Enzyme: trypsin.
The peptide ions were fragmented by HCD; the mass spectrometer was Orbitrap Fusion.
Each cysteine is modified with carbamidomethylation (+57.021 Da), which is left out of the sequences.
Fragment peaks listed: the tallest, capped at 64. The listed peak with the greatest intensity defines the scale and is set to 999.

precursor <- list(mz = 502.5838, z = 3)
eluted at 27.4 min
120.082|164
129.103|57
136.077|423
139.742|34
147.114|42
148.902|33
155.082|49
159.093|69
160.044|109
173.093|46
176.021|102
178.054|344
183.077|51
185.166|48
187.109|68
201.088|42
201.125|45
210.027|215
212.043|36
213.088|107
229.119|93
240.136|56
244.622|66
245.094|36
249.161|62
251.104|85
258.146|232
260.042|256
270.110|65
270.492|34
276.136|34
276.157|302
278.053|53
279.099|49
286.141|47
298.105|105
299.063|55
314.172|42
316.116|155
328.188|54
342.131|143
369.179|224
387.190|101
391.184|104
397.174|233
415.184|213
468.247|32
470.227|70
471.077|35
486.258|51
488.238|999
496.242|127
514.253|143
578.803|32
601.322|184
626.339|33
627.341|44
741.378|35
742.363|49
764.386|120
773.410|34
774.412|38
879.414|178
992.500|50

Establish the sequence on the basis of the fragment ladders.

Precursor (3+) at m/z 502.5838: neutral mass 1504.730 Da.

y series | from C-terminus | start H2O + H+ (19.018):
y1 147.114: +128.096 = K
y2 276.157: +129.043 = E
y3 391.184: +115.027 = D
y4 488.238: +97.054 = P
y5 601.322: +113.084 = L/I
y6 764.386: +163.064 = Y
y7 879.414: +115.028 = D
y8 992.500: +113.086 = L/I
Going from the last y ion to the whole peptide (MH+): 513.24 = a gap of unknown composition

b series | from N-terminus | start H+ (1.007):
b2 201.088: +200.081 = possibly A + E (order not shown)
b3 316.116: +115.028 = D
b4 415.184: +99.068 = V
b5 514.253: +99.069 = V
b6 627.341: +113.088 = L/I
b7 742.363: +115.022 = D

Reading, N- to C-terminus: (200.081 Da)DVVLDYLPDEK (unresolved stretches are given as masses). L stands for leucine or isoleucine, which have the same mass.

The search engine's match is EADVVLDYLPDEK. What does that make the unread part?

200.081 Da is EA, whose residues add up to 200.080.
Peptide mass: 1504.730 Da (calculated).

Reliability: confident
Ions assigned: y4 = 488.238; Y immonium = 136.077; y2 = 276.157; b4-H2O = 397.174; y2-H2O = 258.146; b4 = 415.184; y5 = 601.322; y7 = 879.414; b3 = 316.116; int(PDE) = 342.131; b5 = 514.253; b5-H2O = 496.242; y6 = 764.386; int(PD) = 213.088; b3-H2O = 298.105; y3 = 391.184; a4 = 387.190; int(LD) = 229.119; int(DY-CO) = 251.104; y4-H2O = 470.227; y4²⁺ = 244.622; y1-H2O = 129.103; int(VLD) = 328.188; a5 = 486.258; b2-H2O = 183.077; y8 = 992.500; int(DY) = 279.099; b7 = 742.363; int(ADV) = 286.141; a2 = 173.093; int(LD-CO) = 201.125; b6 = 627.341; y1 = 147.114; int(DVV) = 314.172; b2 = 201.088